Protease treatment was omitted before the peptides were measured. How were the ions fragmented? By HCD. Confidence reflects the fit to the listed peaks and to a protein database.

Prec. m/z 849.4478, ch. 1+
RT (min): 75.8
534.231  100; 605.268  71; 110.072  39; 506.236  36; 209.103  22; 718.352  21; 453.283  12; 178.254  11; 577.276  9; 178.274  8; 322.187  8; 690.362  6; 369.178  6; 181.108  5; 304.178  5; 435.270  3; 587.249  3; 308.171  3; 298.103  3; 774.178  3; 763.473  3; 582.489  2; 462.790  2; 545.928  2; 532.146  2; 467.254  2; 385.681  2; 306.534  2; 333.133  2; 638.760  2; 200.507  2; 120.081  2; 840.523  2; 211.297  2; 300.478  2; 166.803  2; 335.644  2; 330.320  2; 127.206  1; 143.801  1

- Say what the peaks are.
  110.07 [imm H], 181.11 [int. HA-CO], 209.10 [int. HA], 298.10 [b3], 308.17 [int. AVH], 322.19 [int. HAI], 435.27 [y4-H2O], 453.28 [y4], 506.24 [a5], 534.23 [b5], 577.28 [a6], 605.27 [b6], 690.36 [a7], 718.35 [b7]

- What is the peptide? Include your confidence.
  1. (-17.03)-QDAVHAIL (0.98)

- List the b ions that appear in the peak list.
  b3, b5, b6 and b7.

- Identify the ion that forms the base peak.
  m/z 534.231: b5, the first 5 residues (QDAVH), charge 1+.

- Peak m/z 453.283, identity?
  Ion y4 is the peak at m/z 453.283: the last 4 residues (HAIL), charge 1+.